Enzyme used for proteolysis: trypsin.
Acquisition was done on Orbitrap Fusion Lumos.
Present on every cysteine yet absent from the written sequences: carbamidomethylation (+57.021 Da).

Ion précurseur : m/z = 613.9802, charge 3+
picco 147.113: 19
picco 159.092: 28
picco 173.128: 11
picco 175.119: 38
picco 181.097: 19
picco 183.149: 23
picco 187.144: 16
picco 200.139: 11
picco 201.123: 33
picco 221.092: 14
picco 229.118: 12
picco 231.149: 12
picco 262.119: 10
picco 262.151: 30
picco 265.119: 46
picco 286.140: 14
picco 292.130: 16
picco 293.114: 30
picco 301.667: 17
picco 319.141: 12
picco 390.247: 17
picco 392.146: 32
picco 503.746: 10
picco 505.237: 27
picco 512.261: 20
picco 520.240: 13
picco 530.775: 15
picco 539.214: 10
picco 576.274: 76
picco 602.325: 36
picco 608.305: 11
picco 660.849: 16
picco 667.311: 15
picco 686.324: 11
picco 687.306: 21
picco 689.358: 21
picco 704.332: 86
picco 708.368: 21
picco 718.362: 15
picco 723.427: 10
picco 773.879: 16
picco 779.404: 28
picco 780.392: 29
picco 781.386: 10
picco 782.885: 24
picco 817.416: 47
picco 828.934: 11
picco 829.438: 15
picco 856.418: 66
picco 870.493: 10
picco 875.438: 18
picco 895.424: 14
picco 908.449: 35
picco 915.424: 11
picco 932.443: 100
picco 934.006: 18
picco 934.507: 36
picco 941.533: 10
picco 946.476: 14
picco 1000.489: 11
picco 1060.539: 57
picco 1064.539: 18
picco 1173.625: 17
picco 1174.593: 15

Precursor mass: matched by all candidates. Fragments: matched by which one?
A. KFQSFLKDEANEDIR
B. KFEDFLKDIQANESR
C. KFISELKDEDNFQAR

B (KFEDFLKDIQANESR). The matched b and y ions number 3 for A, 18 for B and 3 for C.

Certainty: 99%
Peak annotations:
m/z 175.119: y1
m/z 262.151: y2
m/z 505.237: y4
m/z 576.274: y5
m/z 704.332: y6
m/z 817.416: y7
m/z 932.443: y8
m/z 1060.539: y9
m/z 530.775: y9(2+)
m/z 1173.625: y10
m/z 660.849: y11(2+)
m/z 718.362: y12(2+)
m/z 782.885: y13(2+)
m/z 856.418: y14(2+)
m/z 520.240: b4
m/z 667.311: b5
m/z 780.392: b6
m/z 512.261: b8(2+)
m/z 686.324: y6-H2O
m/z 687.306: y6-NH3
m/z 915.424: y8-NH3
m/z 773.879: y13-H2O(2+)
m/z 503.746: b8-NH3(2+)
m/z 781.386: b13-NH3(2+)
m/z 608.305: precursor-NH3(3+)
m/z 201.123: internal-DI-CO
m/z 229.118: internal-DI
m/z 392.146: internal-FED
m/z 539.214: internal-FEDF